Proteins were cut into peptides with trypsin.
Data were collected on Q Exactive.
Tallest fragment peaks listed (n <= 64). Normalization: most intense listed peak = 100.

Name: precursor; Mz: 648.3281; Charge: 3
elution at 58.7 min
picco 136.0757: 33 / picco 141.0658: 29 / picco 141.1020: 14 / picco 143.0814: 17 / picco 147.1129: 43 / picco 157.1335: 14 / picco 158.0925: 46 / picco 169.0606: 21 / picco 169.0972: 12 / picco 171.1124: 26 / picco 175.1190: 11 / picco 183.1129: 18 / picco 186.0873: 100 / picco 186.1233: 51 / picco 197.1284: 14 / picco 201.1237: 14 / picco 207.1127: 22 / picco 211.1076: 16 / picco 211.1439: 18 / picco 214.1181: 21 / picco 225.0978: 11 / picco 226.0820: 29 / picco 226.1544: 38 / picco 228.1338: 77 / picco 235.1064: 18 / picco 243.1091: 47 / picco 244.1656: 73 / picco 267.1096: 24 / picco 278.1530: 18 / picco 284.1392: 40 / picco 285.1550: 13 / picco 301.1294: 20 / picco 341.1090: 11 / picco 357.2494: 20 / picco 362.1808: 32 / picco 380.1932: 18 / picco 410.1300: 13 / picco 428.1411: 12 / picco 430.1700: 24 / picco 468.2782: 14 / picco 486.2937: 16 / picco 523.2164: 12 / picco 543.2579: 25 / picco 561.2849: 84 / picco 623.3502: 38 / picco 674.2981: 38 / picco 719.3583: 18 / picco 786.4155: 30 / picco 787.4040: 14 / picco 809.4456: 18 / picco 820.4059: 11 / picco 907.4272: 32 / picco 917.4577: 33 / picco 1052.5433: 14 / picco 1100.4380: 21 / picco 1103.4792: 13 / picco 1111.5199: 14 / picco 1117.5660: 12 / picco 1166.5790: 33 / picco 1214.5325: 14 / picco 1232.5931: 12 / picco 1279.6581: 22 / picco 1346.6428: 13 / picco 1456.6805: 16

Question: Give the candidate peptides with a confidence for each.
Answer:
#1 AAINVQNDSLMYHELPK	very strong, 99%

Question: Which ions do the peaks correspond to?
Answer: imm Y = 136.0757, b2 = 143.0814, y1 = 147.1129, y2-18 = 226.1544, y2 = 244.1656, y3 = 357.2494, internal HEL-18 = 362.1808, internal HEL = 380.1932, internal YHE = 430.1700, y4-18 = 468.2782, y4 = 486.2937, internal YHEL = 543.2579, y5 = 623.3502, y6 = 786.4155, y7 = 917.4577, y9 = 1117.5660, y10 = 1232.5931, y11 = 1346.6428, y12-18 = 1456.6805
Likely co-fragmented peptide: NAGFSTGTPWMK (2+), giving b2 = 186.0873, b3 = 243.1091, y2 = 278.1530, y4 = 561.2849, y6 = 719.3583, y7 = 820.4059, y10 = 1111.5199